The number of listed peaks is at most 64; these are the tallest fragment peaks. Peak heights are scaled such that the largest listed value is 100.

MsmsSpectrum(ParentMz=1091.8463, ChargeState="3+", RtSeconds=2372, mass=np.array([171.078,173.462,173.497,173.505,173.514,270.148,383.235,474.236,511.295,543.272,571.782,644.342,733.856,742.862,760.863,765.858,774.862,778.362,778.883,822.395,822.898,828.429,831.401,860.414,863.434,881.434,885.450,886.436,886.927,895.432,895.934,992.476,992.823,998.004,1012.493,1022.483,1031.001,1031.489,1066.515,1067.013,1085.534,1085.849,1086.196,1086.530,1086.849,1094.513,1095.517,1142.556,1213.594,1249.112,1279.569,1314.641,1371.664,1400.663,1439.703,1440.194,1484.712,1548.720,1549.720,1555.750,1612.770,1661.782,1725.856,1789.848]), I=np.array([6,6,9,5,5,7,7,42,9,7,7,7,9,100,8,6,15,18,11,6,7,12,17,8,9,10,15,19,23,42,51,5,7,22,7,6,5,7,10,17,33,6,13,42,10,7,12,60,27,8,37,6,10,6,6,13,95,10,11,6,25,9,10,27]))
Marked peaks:
y(4) 474.236
y(6) +GL 644.342
y(8) +PS 828.429
y(9) +G 885.450
y(11) +P(+15.99)S 1085.534
y(11)^2 543.272
y(12) +G 1142.556
y(12)^2 571.782
y(13) +A 1213.594
y(14) +T 1314.641
y(15) +G 1371.664
y(16) +P(+15.99) 1484.712
y(16)^2 742.862
y(17) +A 1555.750
y(18) +G 1612.770
y(19) +L 1725.856
y(19)^2 863.434
y(22)^2 +P(+15.99)GV 998.004
b(2) +GP(+15.99) 171.078
b(14) 1279.569
b(17) +P(+15.99)GV 1548.720
b(17)^2 774.862
b(18) +L 1661.782
b(18)^2 831.401
b(20) +GA 1789.848
b(20)^2 895.432
b(23)^2 +P(+15.99)GT 1031.001
b(24)^2 +A 1066.515
b(32)^2 1400.663
y(16)-H2O^2 733.856
b(17)-H2O^2 765.858
b(18)-H2O^2 822.395
b(23)-NH3^2 1022.483
precursor-H2O^3 1085.849
int. P(+15.99)GV 270.148
int. P(+15.99)GVL 383.235
int. P(+15.99)GVLGA 511.295
b(18)-H2O^2+i 822.898
b(20)^2+i 895.934
b(24)^2+i 1067.013
y(11)+i 1086.530
b(17)+i 1549.720
Sequence: GP(+15.99)SGPP(+15.99)GPDGNKGEP(+15.99)GVLGAP(+15.99)GTAGP(+15.99)SGPSGLP(+15.99)GER [20%]; else GPSGPP(+15.99)GP(+15.99)DGNKGEP(+15.99)GVLGAP(+15.99)GTAGP(+15.99)SGPSGLP(+15.99)GER [10%]
The site of the modification is ambiguous.

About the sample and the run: The material is from Sus scrofa. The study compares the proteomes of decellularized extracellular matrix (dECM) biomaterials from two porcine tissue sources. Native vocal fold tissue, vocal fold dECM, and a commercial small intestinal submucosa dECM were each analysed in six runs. Conditions of this sample: material: small intestinal submucosa; treatment: decellularized (commercial). Digestion enzyme: trypsin. The peptides were measured on Orbitrap Fusion.